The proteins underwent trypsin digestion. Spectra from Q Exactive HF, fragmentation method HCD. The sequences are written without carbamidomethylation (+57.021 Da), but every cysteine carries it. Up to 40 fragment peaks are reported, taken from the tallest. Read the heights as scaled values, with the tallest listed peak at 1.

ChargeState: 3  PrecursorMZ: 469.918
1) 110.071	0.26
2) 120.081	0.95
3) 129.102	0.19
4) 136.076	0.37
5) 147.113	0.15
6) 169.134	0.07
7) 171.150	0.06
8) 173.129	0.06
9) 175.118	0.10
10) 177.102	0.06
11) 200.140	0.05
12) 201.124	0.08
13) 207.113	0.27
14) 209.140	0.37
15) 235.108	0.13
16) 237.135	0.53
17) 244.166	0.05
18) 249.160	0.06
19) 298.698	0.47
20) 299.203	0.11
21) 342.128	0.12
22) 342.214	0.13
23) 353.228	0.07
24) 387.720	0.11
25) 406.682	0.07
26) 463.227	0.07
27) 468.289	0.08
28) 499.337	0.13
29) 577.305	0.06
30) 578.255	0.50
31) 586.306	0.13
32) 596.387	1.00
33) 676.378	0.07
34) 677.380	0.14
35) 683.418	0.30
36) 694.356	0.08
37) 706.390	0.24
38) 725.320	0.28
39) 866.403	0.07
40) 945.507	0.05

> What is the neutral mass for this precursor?
1406.732 Da [(m/z − 1.00728) × 3].

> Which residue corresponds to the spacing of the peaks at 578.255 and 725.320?
The gap amounts to 147.065; the matching residue is phenylalanine (F) at residue mass 147.068.

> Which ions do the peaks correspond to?
m/z 596.387: y5
m/z 120.081: imm F
m/z 237.135: b2
m/z 578.255: b5
m/z 298.698: y5^2+
m/z 209.140: a2
m/z 683.418: y6
m/z 725.320: b6
m/z 207.113: int FS-CO
m/z 110.071: imm H
m/z 129.102: y1-H2O
m/z 147.113: y1
m/z 499.337: y4
m/z 586.306: y10^2+
m/z 235.108: int FS
m/z 342.214: y6^2+
m/z 342.128: int PED
m/z 353.228: int PVR
m/z 406.682: b7^2+
m/z 463.227: b4
m/z 577.305: y10-H2O^2+
m/z 945.507: y8
m/z 244.166: y2

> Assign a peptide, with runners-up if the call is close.
HVPEDFSPVRPK
Certainty: 0.99

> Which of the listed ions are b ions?
b2, b4, b5, b6 and b7.

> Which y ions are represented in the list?
y1, y2, y4, y5, y6, y8 and y10.

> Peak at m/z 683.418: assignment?
Identity of m/z 683.418: y6 - the last 6 residues (SPVRPK), charge 1+.

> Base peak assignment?
The peak at m/z 596.387 belongs to y5, i.e. the last 5 residues (PVRPK), charge 1+.